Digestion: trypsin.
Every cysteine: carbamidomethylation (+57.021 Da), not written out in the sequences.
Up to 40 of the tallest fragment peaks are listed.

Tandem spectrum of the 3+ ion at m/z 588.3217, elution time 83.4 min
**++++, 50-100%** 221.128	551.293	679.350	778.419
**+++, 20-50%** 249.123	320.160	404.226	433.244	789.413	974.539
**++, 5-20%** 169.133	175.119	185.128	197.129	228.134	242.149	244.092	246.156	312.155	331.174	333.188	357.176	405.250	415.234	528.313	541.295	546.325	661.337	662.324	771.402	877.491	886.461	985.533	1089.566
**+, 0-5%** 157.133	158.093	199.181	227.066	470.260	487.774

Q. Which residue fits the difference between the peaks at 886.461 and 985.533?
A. Subtraction gives 99.072, which matches the residue mass of valine (V) (99.068).

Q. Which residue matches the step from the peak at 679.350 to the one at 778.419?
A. Difference 99.069, in line with valine (V) (residue mass 99.068).

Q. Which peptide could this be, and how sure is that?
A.
1. TFALIQDPVVQFASAR (prob. 0.99)

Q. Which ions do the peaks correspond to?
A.
* 157.13 = int(AL-CO)
* 158.09 = y1-NH3
* 169.13 = int(PV-CO)
* 175.12 = y1
* 185.13 = int(AL)
* 197.13 = int(PV)
* 221.13 = a2
* 228.13 = int(VQ)
* 242.15 = int(IQ)
* 244.09 = int(QD)
* 246.16 = y2
* 249.12 = b2
* 312.16 = int(DPV)
* 320.16 = b3
* 331.17 = y6-H2O^2+
* 333.19 = y3
* 357.18 = int(IQD)
* 404.23 = y4
* 405.25 = a4
* 415.23 = b4-H2O
* 433.24 = b4
* 470.26 = int(LIQD)
* 487.77 = y9^2+
* 528.31 = b5-H2O
* 546.33 = b5
* 551.29 = y5
* 661.34 = y6-H2O
* 662.32 = y6-NH3
* 679.35 = y6
* 771.40 = b7-H2O
* 778.42 = y7
* 789.41 = b7
* 877.49 = y8
* 886.46 = b8
* 974.54 = y9
* 985.53 = b9
* 1089.57 = y10

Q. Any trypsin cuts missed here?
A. No missed cleavages.

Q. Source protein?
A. Glutaminase A (SMACR_02525, A0A8S8ZQD4), residues 291 to 306.

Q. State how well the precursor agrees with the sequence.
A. The error is +1.1 ppm, given a calculated m/z of 588.3211.